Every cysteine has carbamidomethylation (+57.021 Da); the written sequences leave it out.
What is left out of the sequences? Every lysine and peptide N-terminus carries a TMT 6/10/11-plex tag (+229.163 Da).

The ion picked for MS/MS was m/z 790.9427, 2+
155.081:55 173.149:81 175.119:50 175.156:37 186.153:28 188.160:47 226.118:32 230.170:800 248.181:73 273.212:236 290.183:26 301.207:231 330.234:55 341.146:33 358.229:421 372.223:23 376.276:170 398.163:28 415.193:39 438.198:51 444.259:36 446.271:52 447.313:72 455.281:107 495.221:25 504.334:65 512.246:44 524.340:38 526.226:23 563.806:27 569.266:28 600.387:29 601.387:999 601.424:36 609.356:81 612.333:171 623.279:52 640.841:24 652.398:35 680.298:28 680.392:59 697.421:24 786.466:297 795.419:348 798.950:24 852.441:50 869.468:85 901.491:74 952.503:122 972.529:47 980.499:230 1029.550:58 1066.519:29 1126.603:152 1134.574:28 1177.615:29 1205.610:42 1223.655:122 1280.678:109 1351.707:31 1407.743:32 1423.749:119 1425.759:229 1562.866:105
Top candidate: AGPPGADGQPGAK
Estimated probability: 0.99
Close rivals: n/a
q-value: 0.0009
Fragment ions:
155.081 55 GP internal
173.149 81 none
175.119 50 none
175.156 37 none
186.153 28 none
188.160 47 none
226.118 32 QP internal
230.170 800 tag ion
248.181 73 none
273.212 236 a1
290.183 26 none
301.207 231 b1
330.234 55 a2
341.146 33 PGAD internal
358.229 421 b2
372.223 23 none
376.276 170 y1
398.163 28 DGQP internal
415.193 39 none
438.198 51 PPGAD internal
444.259 36 none
446.271 52 none
447.313 72 y2
455.281 107 b3
495.221 25 PPGADG internal
504.334 65 y3
512.246 44 none
524.340 38 none
526.226 23 PGADGQ internal
563.806 27 y10++
569.266 28 none
600.387 29 none
601.387 999 y4
601.424 36 none
609.356 81 b5
612.333 171 y11++
623.279 52 none
640.841 24 y12++
652.398 35 a6
680.298 28 none
680.392 59 b6
697.421 24 none
786.466 297 y6
795.419 348 b7
798.950 24 none
852.441 50 b8
869.468 85 none
901.491 74 y7
952.503 122 a9
972.529 47 y8
980.499 230 b9
1029.550 58 y9
1066.519 29 none
1126.603 152 y10
1134.574 28 b11
1177.615 29 a12
1205.610 42 b12
1223.655 122 y11
1280.678 109 y12
1351.707 31 none
1407.743 32 none
1423.749 119 none
1425.759 229 none
1562.866 105 none

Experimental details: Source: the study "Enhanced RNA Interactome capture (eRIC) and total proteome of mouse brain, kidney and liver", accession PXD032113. Sample source (organism): Mus musculus. Recorded for this sample: strain: C57BL/6J; genotype: wild type. The digesting enzyme was trypsin. Instrument used: Orbitrap Fusion Lumos.